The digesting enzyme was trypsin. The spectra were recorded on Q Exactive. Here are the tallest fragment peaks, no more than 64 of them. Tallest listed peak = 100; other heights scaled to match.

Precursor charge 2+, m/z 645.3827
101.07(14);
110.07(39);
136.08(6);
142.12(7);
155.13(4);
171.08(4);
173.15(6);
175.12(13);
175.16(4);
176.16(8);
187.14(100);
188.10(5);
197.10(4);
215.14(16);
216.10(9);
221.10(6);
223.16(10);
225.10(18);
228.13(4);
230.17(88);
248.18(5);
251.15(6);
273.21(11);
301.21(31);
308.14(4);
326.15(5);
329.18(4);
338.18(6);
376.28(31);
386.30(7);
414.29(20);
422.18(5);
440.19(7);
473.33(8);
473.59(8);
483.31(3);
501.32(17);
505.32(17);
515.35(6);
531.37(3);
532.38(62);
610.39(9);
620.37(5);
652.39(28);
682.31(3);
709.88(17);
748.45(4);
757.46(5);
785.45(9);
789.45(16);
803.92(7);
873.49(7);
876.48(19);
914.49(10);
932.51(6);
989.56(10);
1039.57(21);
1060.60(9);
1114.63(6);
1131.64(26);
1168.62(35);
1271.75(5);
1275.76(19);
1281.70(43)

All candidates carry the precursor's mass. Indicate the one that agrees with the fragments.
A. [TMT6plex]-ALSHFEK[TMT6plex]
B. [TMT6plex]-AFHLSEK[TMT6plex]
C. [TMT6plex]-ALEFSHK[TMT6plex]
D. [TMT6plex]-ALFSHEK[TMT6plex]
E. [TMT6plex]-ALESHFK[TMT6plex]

Select A ([TMT6plex]-ALSHFEK[TMT6plex]). b and y ions matched: 11 for A, 6 for B, 6 for C, 8 for D and 6 for E.

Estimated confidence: 0.99
Fragment assignments:
- 376.28: y1
- 505.32: y2
- 652.39: y3
- 789.45: y4
- 876.48: y5
- 989.56: y6
- 301.21: b1
- 414.29: b2
- 501.32: b3
- 785.45: b5
- 914.49: b6
- 483.31: b3-H2O
- 620.37: b4-H2O
- 273.21: a1
- 386.30: a2
- 473.33: a3
- 757.46: a5
- 338.18: internal LSH
- 110.07: imm(H)
- 230.17: cleaved tag